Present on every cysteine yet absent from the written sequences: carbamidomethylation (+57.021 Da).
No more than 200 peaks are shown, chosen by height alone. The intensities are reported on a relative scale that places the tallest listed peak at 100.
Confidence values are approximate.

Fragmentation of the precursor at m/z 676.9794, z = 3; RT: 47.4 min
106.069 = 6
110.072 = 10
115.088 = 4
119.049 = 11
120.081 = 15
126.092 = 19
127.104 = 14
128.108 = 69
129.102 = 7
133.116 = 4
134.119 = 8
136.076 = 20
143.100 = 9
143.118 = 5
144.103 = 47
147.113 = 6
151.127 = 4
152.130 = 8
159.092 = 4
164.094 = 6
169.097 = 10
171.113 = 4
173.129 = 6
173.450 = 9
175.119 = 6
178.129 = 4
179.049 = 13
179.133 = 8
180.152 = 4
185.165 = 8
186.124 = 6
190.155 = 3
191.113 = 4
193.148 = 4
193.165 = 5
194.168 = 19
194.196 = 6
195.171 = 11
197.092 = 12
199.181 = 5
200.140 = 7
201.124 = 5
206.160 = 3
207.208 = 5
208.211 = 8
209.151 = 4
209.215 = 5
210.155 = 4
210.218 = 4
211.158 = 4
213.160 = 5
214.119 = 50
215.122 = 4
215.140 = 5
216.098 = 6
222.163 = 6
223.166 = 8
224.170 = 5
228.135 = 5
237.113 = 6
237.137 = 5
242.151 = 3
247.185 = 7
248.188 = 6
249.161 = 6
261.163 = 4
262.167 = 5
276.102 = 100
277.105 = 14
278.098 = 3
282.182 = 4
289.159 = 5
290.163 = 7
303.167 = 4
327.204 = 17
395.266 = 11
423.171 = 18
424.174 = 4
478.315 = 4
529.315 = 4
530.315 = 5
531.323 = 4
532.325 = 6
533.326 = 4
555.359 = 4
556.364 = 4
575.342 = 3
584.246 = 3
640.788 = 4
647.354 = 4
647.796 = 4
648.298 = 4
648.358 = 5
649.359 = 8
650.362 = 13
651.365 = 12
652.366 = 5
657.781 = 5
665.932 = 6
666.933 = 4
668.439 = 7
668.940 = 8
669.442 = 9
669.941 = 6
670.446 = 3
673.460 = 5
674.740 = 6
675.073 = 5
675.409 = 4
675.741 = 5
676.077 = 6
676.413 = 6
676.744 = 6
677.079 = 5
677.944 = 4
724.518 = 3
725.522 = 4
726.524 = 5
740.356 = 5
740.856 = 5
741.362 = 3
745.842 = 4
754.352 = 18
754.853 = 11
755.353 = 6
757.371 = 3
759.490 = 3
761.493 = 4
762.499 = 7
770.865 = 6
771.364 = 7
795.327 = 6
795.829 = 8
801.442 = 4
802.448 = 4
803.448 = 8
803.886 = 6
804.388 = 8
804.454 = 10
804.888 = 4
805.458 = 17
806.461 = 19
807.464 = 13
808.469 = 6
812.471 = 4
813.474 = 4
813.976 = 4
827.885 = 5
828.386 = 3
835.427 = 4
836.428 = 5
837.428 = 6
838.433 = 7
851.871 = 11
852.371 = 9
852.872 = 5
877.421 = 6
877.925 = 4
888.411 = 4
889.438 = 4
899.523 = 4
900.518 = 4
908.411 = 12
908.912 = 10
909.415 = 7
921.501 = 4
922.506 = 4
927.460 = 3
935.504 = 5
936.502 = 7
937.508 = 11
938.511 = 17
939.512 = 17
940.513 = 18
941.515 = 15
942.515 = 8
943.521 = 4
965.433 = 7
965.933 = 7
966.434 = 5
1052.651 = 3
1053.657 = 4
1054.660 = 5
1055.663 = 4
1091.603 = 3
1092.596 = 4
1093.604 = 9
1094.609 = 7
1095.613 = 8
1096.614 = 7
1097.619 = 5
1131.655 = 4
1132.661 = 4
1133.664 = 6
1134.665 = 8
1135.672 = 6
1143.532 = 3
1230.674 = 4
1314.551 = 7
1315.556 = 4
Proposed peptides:
1. VNLIGEHTDYNGGHVFPC [high, 90%]
Mods: only the fixed ones
Formula: C89H129N25O28S
Monoisotopic mass: 2027.9160 Da
Mass error: +0.2 ppm
Matched intensity: 28%
Cleavages seen: 8 of 17
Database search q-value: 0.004
Measured neutral mass: 2027.916 Da
Peak labels:
y1 179.049
y2 276.102
y3 423.171
y14^2 795.327
y15^2 851.871
y16^2 908.411
y17^2 965.433
b2 214.119
b3 327.204
b14^2 754.352
b15^2 803.886
b16^2 877.421
b2-NH3 197.092
b14-NH3^2 745.842
a2 186.124
imm(H) 110.072
imm(F) 120.081
imm(Y) 136.076
b2 M+1 215.122
y2 M+1 277.105
y3 M+1 424.174
b14^2 M+1 754.853
b14^2 M+2 755.353
y14^2 M+1 795.829
b15^2 M+1 804.388
b15^2 M+2 804.888
y15^2 M+1 852.371
y15^2 M+2 852.872
b16^2 M+1 877.925
y16^2 M+1 908.912
y16^2 M+2 909.415
y17^2 M+1 965.933
y17^2 M+2 966.434

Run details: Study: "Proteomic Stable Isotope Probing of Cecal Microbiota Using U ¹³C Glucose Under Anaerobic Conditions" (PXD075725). Experimental condition: organism: mouse cecal microbiota; treatment: 100% U-13C glucose labelling; medium: deoxygenated M9 medium with 0.3 g/L sodium thioglycolate; setting: anaerobic incubation. Digestion protease: trypsin. For these measurements the instrument was Orbitrap Fusion Lumos and fragmentation was done by HCD.